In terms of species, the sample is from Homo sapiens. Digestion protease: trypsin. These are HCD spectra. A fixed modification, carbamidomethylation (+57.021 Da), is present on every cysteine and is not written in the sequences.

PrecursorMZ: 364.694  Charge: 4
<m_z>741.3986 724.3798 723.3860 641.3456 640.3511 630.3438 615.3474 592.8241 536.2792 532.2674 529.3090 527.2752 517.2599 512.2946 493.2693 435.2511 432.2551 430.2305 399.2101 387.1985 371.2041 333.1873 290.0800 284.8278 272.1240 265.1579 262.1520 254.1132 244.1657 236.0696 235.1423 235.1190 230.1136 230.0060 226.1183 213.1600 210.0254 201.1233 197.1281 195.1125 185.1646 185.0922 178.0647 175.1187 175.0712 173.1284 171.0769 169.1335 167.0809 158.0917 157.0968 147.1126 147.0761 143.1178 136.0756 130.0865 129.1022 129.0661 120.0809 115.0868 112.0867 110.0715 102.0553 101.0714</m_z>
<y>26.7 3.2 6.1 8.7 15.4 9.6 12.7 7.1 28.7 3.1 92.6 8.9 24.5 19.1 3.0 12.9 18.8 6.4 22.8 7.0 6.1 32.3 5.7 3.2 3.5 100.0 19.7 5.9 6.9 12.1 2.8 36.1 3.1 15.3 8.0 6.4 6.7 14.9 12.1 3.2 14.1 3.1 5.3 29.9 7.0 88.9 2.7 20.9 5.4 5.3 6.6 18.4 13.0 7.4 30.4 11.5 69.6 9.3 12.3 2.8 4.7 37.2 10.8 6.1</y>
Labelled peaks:
ion	m/z
immonium Q	101.07
immonium H	110.07
immonium R-NH3	112.09
a2	157.10
y1-NH3	158.09
b2-H2O	167.08
y1	175.12
b2	185.09
b3-H2O	254.11
y2	262.15
b3	272.12
y6^2	371.20
y3	399.21
y7^2	435.25
y4	512.29
y9-H2O^2	527.28
y9^2	536.28
y10^2	592.82
y5	640.35
y6-H2O	723.39
y6-NH3	724.38
y6	741.40
Assignment: PSSLSDKTQLHSR (confidence 99%)
Modifications: none
Calculated mass: 1454.7478 Da
Matched intensity: 27%
Cleavages seen: 10 of 12
From protein: Fermitin family homolog 3 (FERMT3, Q86UX7)
Position in protein: 216-228
Taxon: Homo sapiens